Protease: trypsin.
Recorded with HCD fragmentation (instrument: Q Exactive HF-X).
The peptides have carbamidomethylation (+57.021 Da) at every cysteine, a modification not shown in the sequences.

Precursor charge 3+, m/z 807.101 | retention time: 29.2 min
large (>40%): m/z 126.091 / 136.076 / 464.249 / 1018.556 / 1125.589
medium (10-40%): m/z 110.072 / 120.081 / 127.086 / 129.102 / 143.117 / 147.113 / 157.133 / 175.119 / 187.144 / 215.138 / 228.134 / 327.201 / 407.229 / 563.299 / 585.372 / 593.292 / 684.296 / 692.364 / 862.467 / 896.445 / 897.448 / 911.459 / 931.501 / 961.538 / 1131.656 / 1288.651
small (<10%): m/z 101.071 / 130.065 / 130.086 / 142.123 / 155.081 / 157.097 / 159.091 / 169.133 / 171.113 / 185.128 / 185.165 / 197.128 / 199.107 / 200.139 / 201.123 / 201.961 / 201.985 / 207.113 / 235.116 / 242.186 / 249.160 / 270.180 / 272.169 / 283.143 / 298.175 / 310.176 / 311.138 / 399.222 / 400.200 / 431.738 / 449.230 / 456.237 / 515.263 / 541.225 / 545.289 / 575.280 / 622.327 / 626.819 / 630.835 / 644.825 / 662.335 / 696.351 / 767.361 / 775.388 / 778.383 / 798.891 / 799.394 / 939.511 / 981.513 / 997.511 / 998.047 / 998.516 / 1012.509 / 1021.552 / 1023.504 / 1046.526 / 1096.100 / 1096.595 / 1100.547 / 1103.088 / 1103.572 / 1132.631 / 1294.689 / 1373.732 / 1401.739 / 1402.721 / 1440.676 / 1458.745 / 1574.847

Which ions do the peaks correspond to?
ion	m/z
y1	147.11
y2	310.18
y3	407.23
y4	464.25
y5	593.29
y6	692.36
y7	862.47
y7^2	431.74
y8	961.54
y9	1018.56
y19^2	1103.09
b2	215.14
b5	585.37
b10	1125.59
b10^2	563.30
b11	1288.65
b11^2	644.83
b12	1401.74
b13	1458.75
y1-H2O	129.10
y1-NH3	130.09
y5-H2O	575.28
b2-H2O	197.13
b3-H2O	298.18
b18-NH3^2	998.52
a2	187.14
int. GP-CO	127.09
int. GP	155.08
int. GV	157.10
int. IG	171.11
int. VK(+42.01)-CO	242.19
int. VK(+42.01)	270.18
int. GVK(+42.01)	327.20
int. K(+42.01)VE	399.22
int. PEQAD	541.23
imm Q	101.07
imm K(ac)-NH3	126.09
imm Y	136.08
imm K(ac)	143.12

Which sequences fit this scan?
{"LTTLRPEQADYIGVK(+42.01)VEGPYK": "99%"}

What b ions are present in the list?
b2, b5, b10, b11, b12 and b13.

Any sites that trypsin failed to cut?
The peptide contains none.

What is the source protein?
Adenosylhomocysteinase (ahcY, Q9KZM1), residues 459 to 479.

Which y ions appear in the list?
y1, y2, y3, y4, y5, y6, y7, y8, y9 and y19.